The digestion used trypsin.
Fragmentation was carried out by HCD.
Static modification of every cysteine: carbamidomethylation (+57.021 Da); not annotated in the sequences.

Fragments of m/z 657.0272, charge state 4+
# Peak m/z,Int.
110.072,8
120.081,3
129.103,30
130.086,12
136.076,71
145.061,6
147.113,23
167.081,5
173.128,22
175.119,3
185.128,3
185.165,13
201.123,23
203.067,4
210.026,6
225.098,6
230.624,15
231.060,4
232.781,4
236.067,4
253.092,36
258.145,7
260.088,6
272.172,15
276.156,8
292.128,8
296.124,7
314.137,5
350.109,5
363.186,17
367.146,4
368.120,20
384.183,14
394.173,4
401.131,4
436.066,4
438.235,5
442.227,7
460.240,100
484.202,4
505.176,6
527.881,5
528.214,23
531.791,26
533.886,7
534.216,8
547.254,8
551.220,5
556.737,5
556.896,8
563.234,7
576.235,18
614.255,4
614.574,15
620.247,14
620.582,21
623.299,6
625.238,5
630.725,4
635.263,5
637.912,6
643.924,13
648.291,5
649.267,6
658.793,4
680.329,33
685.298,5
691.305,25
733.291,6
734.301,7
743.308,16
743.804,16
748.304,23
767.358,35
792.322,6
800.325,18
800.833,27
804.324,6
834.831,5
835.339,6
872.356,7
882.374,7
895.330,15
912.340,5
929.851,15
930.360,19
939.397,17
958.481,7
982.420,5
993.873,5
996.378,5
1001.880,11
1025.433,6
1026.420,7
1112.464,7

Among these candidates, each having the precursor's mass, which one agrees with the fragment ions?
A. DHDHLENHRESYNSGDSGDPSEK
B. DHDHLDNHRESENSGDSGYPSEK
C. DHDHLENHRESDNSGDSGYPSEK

Option B: DHDHLDNHRESENSGDSGYPSEK. The counts of b and y ions that match are 8 for A, 25 for B and 22 for C.

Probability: 0.99
Labelled peaks:
mz,ion
147.113,y1 +K
276.156,y2 +E
363.186,y3 +S
460.240,y4 +P
230.624,y4++
623.299,y5 +Y
680.329,y6 +G
767.358,y7 +S
384.183,y7++
882.374,y8 +D
939.397,y9 +G
1026.420,y10 +S
253.092,b2 +DH
368.120,b3 +D
505.176,b4 +H
733.291,b6 +LD
367.146,b6++
635.263,b10++
743.308,b12++ +SE
800.325,b13++ +N
533.886,b13+++
872.356,b15++ +SG
620.247,b16+++ +D
649.267,b17+++ +S
1001.880,b18++ +G
129.103,y1-H2O
130.086,y1-NH3
258.145,y2-H2O
442.227,y4-H2O
350.109,b3-H2O
734.301,b12-H2O++
834.831,b14-H2O++
835.339,b14-NH3++
225.098,a2
145.061,int(SG)
203.067,int(DS)
260.088,int(SGD)
110.072,imm. H
136.076,imm. Y
534.216,b13+++ M+1
620.582,b16+++ M+1
743.804,b12++ M+1
800.833,b13++ M+1